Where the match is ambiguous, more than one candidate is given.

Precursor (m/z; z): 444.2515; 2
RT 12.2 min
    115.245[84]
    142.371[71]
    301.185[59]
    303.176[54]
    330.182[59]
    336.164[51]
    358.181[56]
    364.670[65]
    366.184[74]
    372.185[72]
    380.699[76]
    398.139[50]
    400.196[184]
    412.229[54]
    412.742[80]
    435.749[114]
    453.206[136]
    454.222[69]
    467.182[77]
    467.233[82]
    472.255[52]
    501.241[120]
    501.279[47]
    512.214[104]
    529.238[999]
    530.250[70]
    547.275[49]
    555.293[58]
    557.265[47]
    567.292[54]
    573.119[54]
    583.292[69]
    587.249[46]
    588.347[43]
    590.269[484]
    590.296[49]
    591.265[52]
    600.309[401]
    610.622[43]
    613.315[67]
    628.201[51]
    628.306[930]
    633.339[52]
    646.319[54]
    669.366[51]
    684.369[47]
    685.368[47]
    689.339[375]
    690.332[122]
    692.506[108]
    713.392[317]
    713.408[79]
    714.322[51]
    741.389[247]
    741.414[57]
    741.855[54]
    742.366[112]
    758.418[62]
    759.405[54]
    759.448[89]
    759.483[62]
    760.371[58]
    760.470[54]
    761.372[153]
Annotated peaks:
400.196: b3
501.241: a4
512.214: b4-NH3
529.238: b4
600.309: a5
628.306: b5
713.392: a6
741.389: b6
759.448: y6
Possible identities:
1. [+57.0215]-ARDEVIK (0.70)
2. ARD[+57.0215]EVIK (0.05)
Measured neutral mass: 886.488 Da

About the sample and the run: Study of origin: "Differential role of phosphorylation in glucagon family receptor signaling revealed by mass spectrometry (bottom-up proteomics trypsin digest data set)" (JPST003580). The sample was obtained from Homo sapiens. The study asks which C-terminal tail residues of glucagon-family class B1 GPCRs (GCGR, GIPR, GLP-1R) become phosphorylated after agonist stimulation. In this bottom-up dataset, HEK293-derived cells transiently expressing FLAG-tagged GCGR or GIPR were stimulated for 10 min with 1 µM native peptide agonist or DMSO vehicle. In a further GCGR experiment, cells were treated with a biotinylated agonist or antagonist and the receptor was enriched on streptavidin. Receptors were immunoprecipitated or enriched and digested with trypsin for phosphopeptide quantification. Sample details: strain: FreeStyle 293-F; material: cells; treatment: vehicle (DMSO); time: 10 min. Cleavage enzyme: trypsin.